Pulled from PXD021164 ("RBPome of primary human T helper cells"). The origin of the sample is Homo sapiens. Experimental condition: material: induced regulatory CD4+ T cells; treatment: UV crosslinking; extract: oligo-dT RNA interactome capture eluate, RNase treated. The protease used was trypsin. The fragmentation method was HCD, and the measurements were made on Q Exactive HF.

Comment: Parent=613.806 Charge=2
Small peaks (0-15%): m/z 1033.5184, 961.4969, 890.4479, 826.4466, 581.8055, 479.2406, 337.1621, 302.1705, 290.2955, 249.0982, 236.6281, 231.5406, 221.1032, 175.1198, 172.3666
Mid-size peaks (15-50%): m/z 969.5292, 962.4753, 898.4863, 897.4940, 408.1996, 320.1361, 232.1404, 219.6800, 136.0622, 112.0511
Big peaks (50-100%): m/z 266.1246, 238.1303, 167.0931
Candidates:
1) H(cam)AAAALAAM(ox)NGR (50%)
2) (cam)-HAAAALAAM(ox)NGR (20%)
These differ only in where the modification sits.
Matched peaks (first sequence):
175.1198 y1+
232.1404 y2+
890.4479 y9+
961.4969 y10+
266.1246 b2+
337.1621 b3+
408.1996 b4+
479.2406 b5+
897.4940 y10-CH4SO+
167.0931 a1+
238.1303 a2+
581.8055 p-CH4SO++